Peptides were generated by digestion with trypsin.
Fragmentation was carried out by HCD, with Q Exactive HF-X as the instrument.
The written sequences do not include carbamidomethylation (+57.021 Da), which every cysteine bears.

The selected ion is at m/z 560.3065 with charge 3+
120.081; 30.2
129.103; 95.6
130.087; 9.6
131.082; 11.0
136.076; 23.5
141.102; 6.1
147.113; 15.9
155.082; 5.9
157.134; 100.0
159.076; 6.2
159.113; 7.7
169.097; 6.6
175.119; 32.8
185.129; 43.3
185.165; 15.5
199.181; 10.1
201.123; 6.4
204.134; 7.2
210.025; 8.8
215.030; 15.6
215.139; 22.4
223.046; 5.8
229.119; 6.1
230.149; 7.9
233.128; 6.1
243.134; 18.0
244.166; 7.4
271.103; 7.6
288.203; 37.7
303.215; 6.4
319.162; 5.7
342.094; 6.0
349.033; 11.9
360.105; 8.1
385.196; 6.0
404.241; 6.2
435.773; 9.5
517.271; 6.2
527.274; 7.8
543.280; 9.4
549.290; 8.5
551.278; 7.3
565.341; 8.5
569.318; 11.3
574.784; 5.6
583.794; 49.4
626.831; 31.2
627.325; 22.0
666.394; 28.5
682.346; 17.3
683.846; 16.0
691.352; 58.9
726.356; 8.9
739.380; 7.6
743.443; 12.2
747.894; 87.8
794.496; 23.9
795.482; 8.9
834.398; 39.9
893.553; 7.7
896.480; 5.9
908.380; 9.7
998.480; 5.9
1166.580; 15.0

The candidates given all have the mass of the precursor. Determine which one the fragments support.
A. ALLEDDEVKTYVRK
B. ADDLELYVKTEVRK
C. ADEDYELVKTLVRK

A; ALLEDDEVKTYVRK. The matched b and y ions number 11 for A, 2 for B and 2 for C.

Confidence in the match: 99%
Identified fragments:
mz,ion
147.113,y1
303.215,y2
565.341,y4
666.394,y5
794.496,y6
893.553,y7
569.318,y9(2+)
626.831,y10(2+)
691.352,y11(2+)
747.894,y12(2+)
185.129,b2
129.103,y1-H2O
130.087,y1-NH3
682.346,y11-H2O(2+)
739.380,y12-NH3(2+)
157.134,a2
201.123,internal EV-CO
215.139,internal LE-CO
229.119,internal EV
230.149,internal KT
243.134,internal LE
342.094,internal EDD-H2O
360.105,internal EDD
136.076,Y immonium